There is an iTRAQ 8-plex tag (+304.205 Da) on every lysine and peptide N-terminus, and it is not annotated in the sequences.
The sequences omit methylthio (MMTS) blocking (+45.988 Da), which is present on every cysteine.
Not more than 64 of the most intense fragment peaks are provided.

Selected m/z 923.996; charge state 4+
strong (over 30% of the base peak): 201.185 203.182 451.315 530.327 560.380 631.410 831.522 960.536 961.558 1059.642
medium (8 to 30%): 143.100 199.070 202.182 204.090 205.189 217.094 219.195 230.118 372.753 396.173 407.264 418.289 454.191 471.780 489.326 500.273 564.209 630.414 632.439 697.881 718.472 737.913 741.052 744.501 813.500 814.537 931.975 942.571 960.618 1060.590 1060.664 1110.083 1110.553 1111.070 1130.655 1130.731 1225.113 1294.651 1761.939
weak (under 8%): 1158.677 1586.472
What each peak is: 451.315: y1 +K, 931.975: y15²⁺, 1110.083: y19²⁺, 418.289: b1 +L, 489.326: b2 +A, 560.380: b3 +A, 631.410: b4 +A, 744.501: b5 +I, 831.522: b6 +S, 1059.642: b8 +EV, 813.500: b6-H2O, 942.571: b7-H2O
Putative peptide: LAAAISEVVSQTPASTTQAGAPPRDTSQSDK (prob. 0.90)
Monoisotopic mass: 3691.9478 Da
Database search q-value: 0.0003
Source protein: Calpastatin (CAST, P20810)
Location: 535-565

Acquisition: In terms of species, the sample is from Homo sapiens. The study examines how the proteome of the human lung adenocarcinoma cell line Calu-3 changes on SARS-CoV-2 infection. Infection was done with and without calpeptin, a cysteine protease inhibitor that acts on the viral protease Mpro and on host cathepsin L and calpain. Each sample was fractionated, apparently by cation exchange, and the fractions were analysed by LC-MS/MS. Experimental condition: strain: Calu-3; material: cells. The proteins were cleaved with trypsin. The mass spectrometer was TripleTOF 5600.